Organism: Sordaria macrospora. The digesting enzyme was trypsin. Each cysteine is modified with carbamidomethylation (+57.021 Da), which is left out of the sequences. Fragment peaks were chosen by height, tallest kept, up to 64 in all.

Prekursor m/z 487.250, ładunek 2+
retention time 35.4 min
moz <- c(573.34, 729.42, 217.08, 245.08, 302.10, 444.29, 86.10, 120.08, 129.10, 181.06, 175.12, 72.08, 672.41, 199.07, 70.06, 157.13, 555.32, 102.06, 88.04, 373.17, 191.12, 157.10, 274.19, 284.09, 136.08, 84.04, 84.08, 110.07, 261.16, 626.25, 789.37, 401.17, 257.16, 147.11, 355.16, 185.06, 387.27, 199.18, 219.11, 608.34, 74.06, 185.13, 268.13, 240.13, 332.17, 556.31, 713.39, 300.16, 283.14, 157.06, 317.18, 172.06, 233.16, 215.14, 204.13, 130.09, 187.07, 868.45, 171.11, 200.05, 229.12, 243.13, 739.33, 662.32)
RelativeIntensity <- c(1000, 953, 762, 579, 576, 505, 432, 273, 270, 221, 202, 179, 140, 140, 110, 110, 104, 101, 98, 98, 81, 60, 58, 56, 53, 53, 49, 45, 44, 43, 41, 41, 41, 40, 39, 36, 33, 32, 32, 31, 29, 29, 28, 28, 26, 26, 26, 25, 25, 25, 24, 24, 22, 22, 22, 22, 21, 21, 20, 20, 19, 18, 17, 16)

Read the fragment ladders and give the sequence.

The precursor at m/z 487.250, charge 2+, has a neutral mass of 972.485 Da.

y series, C-terminal residue first, counted from water plus a proton (19.018):
y1 175.12: +156.10 = R
y2 274.19: +99.07 = V
y3 387.27: +113.08 = L/I
y4 444.29: +57.02 = G
y5 573.34: +129.05 = E
y6 672.41: +99.07 = V
y7 729.42: +57.01 = G
From the last y ion up to MH+: 244.07 = a gap that fits D + E, or M(+15.99) + P (order open)

Beginning at a proton (1.007), read the b ions from the N-terminus:
b2 245.08: +244.07 = a gap that fits D + E, or M(+15.99) + P (order open)
b3 302.10: +57.02 = G
b4 401.17: +99.07 = V

What the steps support is [244.07]GVEGLVR; they leave the rest open. I and L are not distinguished.

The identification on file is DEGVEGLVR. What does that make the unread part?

- DE: calculated 244.070, observed 244.07
Total: 972.488 Da calculated, 972.485 Da from the precursor.

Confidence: near certain
Identified fragments:
72.08: immonium V
84.04: immonium E-H2O
86.10: immonium L/I
88.04: a1
102.06: immonium E
129.10: internal-GV-CO
157.10: internal-GV
171.11: internal-GL
175.12: y1
187.07: internal-EG
217.08: a2
229.12: internal-VE
245.08: b2
257.16: y2-NH3
274.19: y2
284.09: b3-H2O
300.16: internal-EGL
302.10: b3
373.17: a4
387.27: y3
401.17: b4
444.29: y4
555.32: y5-H2O
556.31: y5-NH3
573.34: y5
672.41: y6
729.42: y7